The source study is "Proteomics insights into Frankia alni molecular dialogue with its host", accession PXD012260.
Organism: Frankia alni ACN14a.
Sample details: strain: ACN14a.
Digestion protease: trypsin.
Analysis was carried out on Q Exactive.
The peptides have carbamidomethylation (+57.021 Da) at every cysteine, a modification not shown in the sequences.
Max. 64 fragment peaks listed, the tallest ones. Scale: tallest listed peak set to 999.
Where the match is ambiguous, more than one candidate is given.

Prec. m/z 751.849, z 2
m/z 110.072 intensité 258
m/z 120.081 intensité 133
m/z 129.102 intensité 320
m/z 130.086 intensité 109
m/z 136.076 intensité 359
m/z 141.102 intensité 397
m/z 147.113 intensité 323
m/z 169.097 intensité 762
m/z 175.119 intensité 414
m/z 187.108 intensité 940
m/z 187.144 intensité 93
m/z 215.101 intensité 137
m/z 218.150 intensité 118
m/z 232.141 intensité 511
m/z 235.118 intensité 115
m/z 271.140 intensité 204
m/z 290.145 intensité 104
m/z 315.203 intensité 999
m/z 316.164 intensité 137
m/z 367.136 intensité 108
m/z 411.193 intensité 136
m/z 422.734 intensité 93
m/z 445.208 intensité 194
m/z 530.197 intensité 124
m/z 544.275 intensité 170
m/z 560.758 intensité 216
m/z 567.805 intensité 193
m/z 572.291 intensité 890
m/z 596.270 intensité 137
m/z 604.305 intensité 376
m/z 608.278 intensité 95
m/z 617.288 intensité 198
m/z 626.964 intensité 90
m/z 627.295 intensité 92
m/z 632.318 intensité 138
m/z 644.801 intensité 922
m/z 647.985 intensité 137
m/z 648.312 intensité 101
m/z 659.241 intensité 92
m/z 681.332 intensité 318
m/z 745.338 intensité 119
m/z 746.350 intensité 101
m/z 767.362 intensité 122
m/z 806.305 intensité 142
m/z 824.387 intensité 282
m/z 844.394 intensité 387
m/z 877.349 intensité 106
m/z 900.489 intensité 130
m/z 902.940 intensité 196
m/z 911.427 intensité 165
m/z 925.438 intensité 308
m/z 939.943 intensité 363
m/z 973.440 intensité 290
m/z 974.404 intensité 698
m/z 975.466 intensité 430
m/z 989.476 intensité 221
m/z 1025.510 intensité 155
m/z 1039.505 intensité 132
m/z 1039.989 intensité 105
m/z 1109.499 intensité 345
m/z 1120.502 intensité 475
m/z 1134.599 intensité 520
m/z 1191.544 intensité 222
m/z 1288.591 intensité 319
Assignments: y1 +K = 147.113, y2 +A = 218.150, y3 +P = 315.203, y5 +ND = 544.275, y6 +H = 681.332, y7 +Y = 844.394, y8 +E = 973.440, y9 +F = 1120.502, y9²⁺ = 560.758, y10 +A = 1191.544, y10²⁺ = 596.270, y11 +P = 1288.591, y11²⁺ = 644.801, b2 +DV = 215.101, y1-H2O = 129.102, y1-NH3 = 130.086, a2 = 187.108, internal PAF = 316.164, internal HND = 367.136, internal PAFE = 445.208, internal YHND = 530.197, immonium H = 110.072, immonium F = 120.081, immonium Y = 136.076
Possible sequences:
* DVPAFEYHNDPAK	high, 99%
Modifications: none | Calculated monoisotopic mass: 1501.6838 Da | Intensity explained: 44% | Bond coverage: 10 of 12 | Species: Frankia alni | Observed mass: 1501.683 Da | Order not shown by the fragments: D1-V2, N9-D10